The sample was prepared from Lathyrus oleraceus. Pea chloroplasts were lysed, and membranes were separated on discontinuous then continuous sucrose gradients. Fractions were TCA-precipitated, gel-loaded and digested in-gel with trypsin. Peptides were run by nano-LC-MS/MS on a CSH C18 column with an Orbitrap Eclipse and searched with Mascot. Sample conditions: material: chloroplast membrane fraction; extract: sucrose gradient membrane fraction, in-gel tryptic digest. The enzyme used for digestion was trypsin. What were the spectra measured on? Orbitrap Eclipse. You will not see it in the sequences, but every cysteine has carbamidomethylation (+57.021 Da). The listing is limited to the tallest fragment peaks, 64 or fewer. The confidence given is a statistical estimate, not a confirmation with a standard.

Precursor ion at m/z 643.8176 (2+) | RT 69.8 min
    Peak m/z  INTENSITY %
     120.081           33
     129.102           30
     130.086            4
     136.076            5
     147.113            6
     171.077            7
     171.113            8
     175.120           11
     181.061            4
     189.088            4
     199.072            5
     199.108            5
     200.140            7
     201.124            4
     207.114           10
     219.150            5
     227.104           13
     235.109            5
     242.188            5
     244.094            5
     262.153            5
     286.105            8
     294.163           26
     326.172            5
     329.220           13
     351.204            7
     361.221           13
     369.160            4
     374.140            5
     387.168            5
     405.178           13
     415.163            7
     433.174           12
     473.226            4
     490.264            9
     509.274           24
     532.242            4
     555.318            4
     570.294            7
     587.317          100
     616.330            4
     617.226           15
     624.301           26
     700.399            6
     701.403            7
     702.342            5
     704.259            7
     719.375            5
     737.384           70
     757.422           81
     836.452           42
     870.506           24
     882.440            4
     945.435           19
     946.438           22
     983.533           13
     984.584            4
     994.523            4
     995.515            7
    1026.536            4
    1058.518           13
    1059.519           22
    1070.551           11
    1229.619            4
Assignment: ESSFVLDGTGFK (confident, 99%)
Modifications: none; Molecular formula: C58H87N13O20; Theoretical neutral mass: 1285.6190 Da; Mass error: +1.3 ppm; Matched intensity: 34%; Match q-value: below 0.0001; Protein's organism: Pisum sativum; Stretches of unproven order: E1-S2, S3-F4, G8-T9, G10-F11
Peak labels: Imm-F at 120.081, y1-H2O at 129.102, y1-NH3 at 130.086, y1 at 147.113, a2 at 189.088, b2-H2O at 199.072, b3-H2O at 286.105, y3 at 351.204, b4-H2O at 433.174, y5 at 509.274, b5-H2O at 532.242, y11-H2O 2+ at 570.294, y6 at 624.301, y7-H2O at 719.375, y7 at 737.384, y8 at 836.452, y10 at 1070.551
Probable co-eluting peptide: KISPEM(+15.99)QDLIGLPEVSR (3+), giving y1 at 175.120, b2 at 242.188, y2 at 262.153, b3 at 329.220, y3 at 361.221, y4 at 490.264, b5 at 555.318, y5 at 587.317, y6 at 700.399, y7 at 757.422, y8 at 870.506, b8 at 945.435, b9 at 1058.518